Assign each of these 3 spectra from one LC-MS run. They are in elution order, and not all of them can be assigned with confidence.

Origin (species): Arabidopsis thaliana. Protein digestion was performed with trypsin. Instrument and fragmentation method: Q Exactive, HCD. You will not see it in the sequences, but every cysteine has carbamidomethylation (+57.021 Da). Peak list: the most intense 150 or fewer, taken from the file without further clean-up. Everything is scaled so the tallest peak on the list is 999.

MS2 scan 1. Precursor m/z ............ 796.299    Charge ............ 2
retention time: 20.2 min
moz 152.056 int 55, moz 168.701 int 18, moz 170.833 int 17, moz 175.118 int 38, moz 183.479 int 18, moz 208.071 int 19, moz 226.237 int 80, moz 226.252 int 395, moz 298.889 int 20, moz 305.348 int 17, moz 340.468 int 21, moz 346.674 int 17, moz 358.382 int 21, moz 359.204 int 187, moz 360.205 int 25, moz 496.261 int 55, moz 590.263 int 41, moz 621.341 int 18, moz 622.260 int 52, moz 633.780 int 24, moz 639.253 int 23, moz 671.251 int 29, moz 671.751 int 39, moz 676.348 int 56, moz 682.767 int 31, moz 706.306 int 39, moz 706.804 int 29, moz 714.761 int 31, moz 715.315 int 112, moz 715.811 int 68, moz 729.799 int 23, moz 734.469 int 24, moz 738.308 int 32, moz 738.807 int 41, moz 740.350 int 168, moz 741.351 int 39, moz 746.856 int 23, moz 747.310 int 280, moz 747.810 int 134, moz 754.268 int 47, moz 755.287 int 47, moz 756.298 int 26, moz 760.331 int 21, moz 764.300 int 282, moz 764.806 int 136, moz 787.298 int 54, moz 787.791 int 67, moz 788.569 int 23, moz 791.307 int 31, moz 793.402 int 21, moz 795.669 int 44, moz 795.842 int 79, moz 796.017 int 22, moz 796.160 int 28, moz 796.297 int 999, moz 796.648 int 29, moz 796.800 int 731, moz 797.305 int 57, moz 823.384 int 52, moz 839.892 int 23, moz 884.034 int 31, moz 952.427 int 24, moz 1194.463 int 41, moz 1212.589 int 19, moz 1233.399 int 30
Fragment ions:
796.297: parent²⁺
796.800: parent²⁺ iso1
764.300: parent-CH4SO²⁺
747.310: parent-H3PO4²⁺
359.204: y3
740.350: y6
764.806: parent-CH4SO²⁺ iso1
747.810: parent-H3PO4²⁺ iso1
787.791: parent-NH3²⁺
797.305: parent²⁺ iso2
676.348: y6-CH4SO
496.261: y4
787.298: parent-H2O²⁺
622.260: y11-H3PO4²⁺
823.384: y7-H3PO4
754.268: b7-H3PO4
1194.463: y10
671.751: y11²⁺ iso1
741.351: y6 iso1
175.118: y1
682.767: y12-CH4SO²⁺
714.761: y12²⁺
1233.399: b10
671.251: y11²⁺
360.205: y3 iso1
952.427: y8-H3PO4
639.253: y11-CH4SO²⁺
Best candidate: YSM(ox)GSET(ph)PM(ox)HPSR
Match confidence: 0.98
PTMs: oxidation on M3, phosphorylation on T7 and oxidation on M9
Formula: C61H95N18O26PS2
Calculated monoisotopic mass: 1590.5844 Da
Explained intensity: 70%
Species: Arabidopsis thaliana

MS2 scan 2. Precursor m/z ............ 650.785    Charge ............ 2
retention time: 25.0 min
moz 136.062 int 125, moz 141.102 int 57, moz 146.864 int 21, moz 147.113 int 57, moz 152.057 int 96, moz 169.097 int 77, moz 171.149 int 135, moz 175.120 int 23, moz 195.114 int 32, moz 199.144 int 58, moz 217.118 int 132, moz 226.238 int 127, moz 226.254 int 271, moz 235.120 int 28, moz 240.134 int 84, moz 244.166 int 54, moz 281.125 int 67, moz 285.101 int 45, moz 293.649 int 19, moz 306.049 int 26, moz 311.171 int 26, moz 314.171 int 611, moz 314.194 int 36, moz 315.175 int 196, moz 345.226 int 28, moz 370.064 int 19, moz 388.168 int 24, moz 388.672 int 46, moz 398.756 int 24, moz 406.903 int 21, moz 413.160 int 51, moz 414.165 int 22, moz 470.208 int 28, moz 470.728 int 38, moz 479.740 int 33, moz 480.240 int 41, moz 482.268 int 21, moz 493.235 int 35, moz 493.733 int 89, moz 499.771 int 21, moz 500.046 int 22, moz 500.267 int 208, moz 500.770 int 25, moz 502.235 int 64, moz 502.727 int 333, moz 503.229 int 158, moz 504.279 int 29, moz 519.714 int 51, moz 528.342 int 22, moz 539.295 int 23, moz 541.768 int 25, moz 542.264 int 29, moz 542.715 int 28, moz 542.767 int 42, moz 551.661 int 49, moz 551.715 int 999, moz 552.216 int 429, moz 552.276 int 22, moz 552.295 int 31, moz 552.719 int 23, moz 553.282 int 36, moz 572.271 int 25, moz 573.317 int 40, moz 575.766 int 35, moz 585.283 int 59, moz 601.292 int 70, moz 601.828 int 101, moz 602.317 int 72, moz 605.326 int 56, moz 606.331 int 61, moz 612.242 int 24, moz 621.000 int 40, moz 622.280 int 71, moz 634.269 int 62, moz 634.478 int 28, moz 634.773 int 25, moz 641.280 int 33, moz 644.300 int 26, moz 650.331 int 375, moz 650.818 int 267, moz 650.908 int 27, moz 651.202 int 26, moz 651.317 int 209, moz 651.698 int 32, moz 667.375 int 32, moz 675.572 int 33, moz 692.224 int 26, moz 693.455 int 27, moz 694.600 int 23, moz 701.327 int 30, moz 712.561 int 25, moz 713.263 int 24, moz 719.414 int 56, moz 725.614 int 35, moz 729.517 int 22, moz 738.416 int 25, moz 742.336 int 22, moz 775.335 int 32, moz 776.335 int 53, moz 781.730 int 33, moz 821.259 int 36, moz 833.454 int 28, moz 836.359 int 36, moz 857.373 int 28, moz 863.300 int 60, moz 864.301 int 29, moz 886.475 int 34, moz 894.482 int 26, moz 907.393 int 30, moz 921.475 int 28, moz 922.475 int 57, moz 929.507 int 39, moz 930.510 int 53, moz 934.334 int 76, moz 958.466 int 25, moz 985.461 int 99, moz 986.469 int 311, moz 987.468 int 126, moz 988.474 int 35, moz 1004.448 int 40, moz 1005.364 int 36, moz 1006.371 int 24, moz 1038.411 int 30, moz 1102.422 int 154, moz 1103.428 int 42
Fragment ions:
551.715: y10²⁺
552.216: y10²⁺ iso1
502.727: y10-H3PO4²⁺
503.229: y10-H3PO4²⁺ iso1
1102.422: y10
171.149: a2
240.134: internal-PAA
934.334: y8
863.300: y7
199.144: b2
519.714: y10-CH4SO²⁺
1103.428: y10 iso1
1004.448: y10-H3PO4
836.359: y8-H3PO4
1005.364: y9
907.393: y9-H3PO4
864.301: y7 iso1
542.715: y10-H2O²⁺
311.171: internal-PAAA
1006.371: y9 iso1
552.719: y10²⁺ iso2
175.120: y1
Best candidate: VVPAAAEM(ox)S(ph)SSR
Match confidence: 0.30
Next best: VVPAAAEM(ox)SS(ph)SR - 0.30; VVPAAAEM(ox)SSS(ph)R - 0.25
The site of the modification is ambiguous.

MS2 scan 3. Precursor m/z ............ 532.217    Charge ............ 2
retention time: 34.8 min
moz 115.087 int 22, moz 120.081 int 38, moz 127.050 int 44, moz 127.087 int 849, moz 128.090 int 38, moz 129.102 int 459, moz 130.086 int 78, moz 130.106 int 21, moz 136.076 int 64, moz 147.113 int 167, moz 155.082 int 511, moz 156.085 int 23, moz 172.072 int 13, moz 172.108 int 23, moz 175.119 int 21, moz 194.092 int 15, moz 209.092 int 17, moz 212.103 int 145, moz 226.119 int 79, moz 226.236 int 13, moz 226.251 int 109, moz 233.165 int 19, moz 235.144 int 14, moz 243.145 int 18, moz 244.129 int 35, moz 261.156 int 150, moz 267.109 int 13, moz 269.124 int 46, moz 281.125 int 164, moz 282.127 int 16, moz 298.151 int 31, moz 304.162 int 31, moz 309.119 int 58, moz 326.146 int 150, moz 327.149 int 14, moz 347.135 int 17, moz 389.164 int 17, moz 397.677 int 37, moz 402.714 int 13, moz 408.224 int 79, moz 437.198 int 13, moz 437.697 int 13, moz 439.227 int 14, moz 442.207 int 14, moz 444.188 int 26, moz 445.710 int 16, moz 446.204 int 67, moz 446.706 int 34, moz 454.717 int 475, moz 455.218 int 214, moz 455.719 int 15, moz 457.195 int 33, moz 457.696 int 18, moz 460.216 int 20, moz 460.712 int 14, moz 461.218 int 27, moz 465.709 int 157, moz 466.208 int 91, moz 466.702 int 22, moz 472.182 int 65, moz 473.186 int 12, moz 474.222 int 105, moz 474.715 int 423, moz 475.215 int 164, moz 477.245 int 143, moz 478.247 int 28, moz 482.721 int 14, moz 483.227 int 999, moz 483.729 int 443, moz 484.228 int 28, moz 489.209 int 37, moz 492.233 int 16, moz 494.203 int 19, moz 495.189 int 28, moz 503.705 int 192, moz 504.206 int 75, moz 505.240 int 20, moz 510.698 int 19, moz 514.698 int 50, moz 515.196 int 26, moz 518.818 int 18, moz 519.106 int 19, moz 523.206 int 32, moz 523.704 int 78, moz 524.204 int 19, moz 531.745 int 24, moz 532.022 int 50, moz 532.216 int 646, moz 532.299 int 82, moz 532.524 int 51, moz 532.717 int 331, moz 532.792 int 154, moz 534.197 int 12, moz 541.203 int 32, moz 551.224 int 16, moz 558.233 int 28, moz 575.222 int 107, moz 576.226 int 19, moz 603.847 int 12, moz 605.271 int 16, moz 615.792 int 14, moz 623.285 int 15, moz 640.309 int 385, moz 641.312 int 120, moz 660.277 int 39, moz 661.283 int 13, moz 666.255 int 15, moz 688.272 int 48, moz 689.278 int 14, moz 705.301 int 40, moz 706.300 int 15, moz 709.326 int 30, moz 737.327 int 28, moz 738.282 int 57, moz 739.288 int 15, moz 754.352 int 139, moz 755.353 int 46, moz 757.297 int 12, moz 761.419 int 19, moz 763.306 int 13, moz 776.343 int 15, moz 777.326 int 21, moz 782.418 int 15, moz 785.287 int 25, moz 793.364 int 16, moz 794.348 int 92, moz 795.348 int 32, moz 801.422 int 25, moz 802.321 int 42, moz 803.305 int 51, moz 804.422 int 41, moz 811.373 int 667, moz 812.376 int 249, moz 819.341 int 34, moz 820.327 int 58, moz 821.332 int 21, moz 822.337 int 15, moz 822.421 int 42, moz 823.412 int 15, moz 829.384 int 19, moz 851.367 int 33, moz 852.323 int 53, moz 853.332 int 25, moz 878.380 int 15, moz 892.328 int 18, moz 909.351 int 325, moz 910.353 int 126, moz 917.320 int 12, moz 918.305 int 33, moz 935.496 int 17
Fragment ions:
483.227: parent-H3PO4²⁺
127.087: a2
811.373: y7-H3PO4
532.216: parent²⁺
155.082: b2
454.717: y8-H3PO4²⁺
129.102: y1-H2O
483.729: parent-H3PO4²⁺ iso1
640.309: y5-H3PO4
532.717: parent²⁺ iso1
909.351: y7
812.376: y7-H3PO4 iso1
455.218: y8-H3PO4²⁺ iso1
503.705: y8²⁺
147.113: y1
261.156: y2
326.146: b4
212.103: b3
477.245: y4-H3PO4
754.352: y6-H3PO4
910.353: y7 iso1
641.312: y5-H3PO4 iso1
575.222: y4
408.224: y3
523.704: parent-NH3²⁺
130.086: y1-NH3
504.206: y8²⁺ iso1
472.182: b5-NH3
136.076: immonium Y
309.119: b4-NH3
738.282: y5
852.323: y6
755.353: y6-H3PO4 iso1
269.124: internal-PGN
705.301: b7-H3PO4
128.090: a2 iso1
120.081: immonium F
489.209: b5
244.129: y2-NH3
819.341: b8-H3PO4
523.206: parent-H2O²⁺
298.151: a4
478.247: y4-H3PO4 iso1
484.228: parent-H3PO4²⁺ iso2
495.189: y8-NH3²⁺
558.233: b6-H3PO4
461.218: a5
853.332: y6 iso1
156.085: b2 iso1
130.106: y1-H2O iso1
524.204: parent-NH3²⁺ iso1
576.226: y4 iso1
892.328: y7-NH3
243.145: y2-H2O
194.092: b3-H2O
455.719: y8-H3PO4²⁺ iso2
739.288: y5 iso1
706.300: b7-H3PO4 iso1
327.149: b4 iso1
172.072: internal-GN
917.320: b8
473.186: b5-NH3 iso1
Best candidate: GPGNYS(ph)FNK
Match confidence: 0.99
PTMs: phosphorylation on S6
Formula: C44H63N12O17P
Calculated monoisotopic mass: 1062.4172 Da
Explained intensity: 73%